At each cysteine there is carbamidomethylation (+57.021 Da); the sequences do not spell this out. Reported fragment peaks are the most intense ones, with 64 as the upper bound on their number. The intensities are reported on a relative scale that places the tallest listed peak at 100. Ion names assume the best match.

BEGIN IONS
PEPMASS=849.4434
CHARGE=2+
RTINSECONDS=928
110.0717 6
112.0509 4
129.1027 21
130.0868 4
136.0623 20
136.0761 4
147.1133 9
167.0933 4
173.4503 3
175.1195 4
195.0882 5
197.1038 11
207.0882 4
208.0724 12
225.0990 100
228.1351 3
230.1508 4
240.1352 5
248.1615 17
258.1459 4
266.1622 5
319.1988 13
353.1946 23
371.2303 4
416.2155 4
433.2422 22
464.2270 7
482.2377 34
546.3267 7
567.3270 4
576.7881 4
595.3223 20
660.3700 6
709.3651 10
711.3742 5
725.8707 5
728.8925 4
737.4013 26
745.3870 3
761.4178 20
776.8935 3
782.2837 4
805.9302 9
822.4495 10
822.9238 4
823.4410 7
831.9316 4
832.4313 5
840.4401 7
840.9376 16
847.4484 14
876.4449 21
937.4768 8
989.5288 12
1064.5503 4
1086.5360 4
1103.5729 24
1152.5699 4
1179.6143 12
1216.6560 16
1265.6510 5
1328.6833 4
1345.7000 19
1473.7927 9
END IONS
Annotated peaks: 147.11 -> y1, 248.16 -> y2, 319.20 -> y3, 433.24 -> y4, 546.33 -> y5, 660.37 -> y6, 761.42 -> y7, 876.44 -> y8, 989.53 -> y9, 1103.57 -> y10, 1216.66 -> y11, 1345.70 -> y12, 1473.79 -> y13, 737.40 -> y13^2+, 805.93 -> y14^2+, 225.10 -> b2, 353.19 -> b3, 482.24 -> b4, 595.32 -> b5, 709.37 -> b6, 822.45 -> b7, 937.48 -> b8, 1152.57 -> b10, 576.79 -> b10^2+, 1265.65 -> b11, 725.87 -> b13^2+, 129.10 -> y1-H2O, 130.09 -> y1-NH3, 230.15 -> y2-H2O, 416.22 -> y4-NH3, 1328.68 -> y12-NH3, 728.89 -> y13-NH3^2+, 207.09 -> b2-H2O, 464.23 -> b4-H2O, 197.10 -> a2, 567.33 -> a5, 840.44 -> p-H2O^2+, 840.94 -> p-NH3^2+, 228.14 -> int. LN, 240.14 -> int. KE-H2O, 258.15 -> int. KE, 266.16 -> int. HK, 371.23 -> int. KEL, 110.07 -> imm(H)
Interpretation: SHKELNIDTNINATK
Estimated probability: 0.99
PTMs: none | Formula: C71H120N22O26 | Theoretical neutral mass: 1696.8744 Da | Precursor error: -1.3 ppm | Share of listed intensity explained: 82% | Neutral mass: 1696.872 Da | Order taken from the database: none

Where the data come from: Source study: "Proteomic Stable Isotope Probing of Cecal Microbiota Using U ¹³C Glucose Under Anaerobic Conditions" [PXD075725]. Conditions of this sample: organism: mouse cecal microbiota; treatment: 100% U-13C glucose labelling; medium: deoxygenated M9 medium with 0.3 g/L sodium thioglycolate; setting: anaerobic incubation. The peptides result from digestion with trypsin. These are HCD spectra acquired on Orbitrap Fusion Lumos.